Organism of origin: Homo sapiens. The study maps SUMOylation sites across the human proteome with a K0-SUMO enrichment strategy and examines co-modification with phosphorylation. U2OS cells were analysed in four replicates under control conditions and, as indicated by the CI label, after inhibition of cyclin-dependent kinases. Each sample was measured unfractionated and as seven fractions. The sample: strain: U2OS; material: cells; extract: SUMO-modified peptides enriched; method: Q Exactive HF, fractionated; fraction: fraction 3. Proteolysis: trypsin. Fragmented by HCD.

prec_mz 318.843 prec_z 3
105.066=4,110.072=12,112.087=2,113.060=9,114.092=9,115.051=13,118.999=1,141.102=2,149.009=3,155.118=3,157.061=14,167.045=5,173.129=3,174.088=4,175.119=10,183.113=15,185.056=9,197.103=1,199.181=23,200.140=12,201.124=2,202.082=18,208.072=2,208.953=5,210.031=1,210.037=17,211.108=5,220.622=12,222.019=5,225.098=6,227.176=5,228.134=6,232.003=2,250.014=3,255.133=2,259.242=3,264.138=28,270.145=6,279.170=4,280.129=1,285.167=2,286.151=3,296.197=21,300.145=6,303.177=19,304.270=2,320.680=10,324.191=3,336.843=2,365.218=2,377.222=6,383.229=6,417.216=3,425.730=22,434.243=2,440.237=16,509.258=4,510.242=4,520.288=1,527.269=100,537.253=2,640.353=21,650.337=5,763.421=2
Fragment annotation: y4+ at 527.269, y4++ at 264.138, internal LI-CO at 199.181, y7-NH3++ at 425.730, y5+ at 640.353, y2+ at 303.177, b2+ at 202.082, y3+ at 440.237, internal IS-H2O at 183.113, internal NL-CO at 200.140, immonium H at 110.072, y3++ at 220.622, y1+ at 175.119, y5++ at 320.680, b2-NH3+ at 185.056, internal SH at 225.098, y6++ at 377.222, internal NL at 228.134, internal LI at 227.176, y4-NH3+ at 510.242, y4-H2O+ at 509.258, a2+ at 174.088, internal IS-CO at 173.129, y2-NH3+ at 286.151, y4-H2O++ at 255.133, internal IS at 201.124, y7++ at 434.243, immonium R-NH3 at 112.087, y2-H2O+ at 285.167, internal SH-CO at 197.103
Putative peptide: SNLISHQR (very likely, 85%); else SNLLSHQR (long shot, 15%)
The I/L forms fit the peaks equally well.
Formula: C39H67N15O13; Calculated monoisotopic mass: 953.5043 Da; Observed mass: 953.507 Da